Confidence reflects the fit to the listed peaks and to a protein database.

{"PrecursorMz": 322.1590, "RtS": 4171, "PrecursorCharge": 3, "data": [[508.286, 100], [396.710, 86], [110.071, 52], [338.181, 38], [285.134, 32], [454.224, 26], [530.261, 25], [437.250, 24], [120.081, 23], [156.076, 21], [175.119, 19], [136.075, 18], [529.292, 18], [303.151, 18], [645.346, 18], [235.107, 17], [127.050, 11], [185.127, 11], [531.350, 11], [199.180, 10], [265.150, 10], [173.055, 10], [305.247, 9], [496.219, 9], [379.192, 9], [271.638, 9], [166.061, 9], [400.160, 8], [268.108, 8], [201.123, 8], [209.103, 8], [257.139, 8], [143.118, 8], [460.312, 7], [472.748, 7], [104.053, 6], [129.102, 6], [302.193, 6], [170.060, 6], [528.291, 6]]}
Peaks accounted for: 175.119 y1 +R | 338.181 y2 +Y | 437.250 y3 +V | 508.286 y4 +A | 645.346 y5 +H | 396.710 y6^2 +F | 454.224 y7^2 +N[+0.9840] | 303.151 y7^3 | 173.055 b2 +GN[+0.9840] | 209.103 internal HA | 257.139 internal FH-CO | 285.134 internal FH | 400.160 internal N[+0.9840]FH | 110.071 Imm-H | 120.081 Imm-F | 136.075 Imm-Y
Peptide: GN[+0.9840]FHAVYR, 99%
Molecular formula: C44H61N13O12; Matched intensity: 66%; Bond coverage: 7 of 7; Protein's organism: Homo sapiens

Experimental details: Material from Homo sapiens was analysed. enzyme=trypsin. For these spectra the fragmentation method was HCD.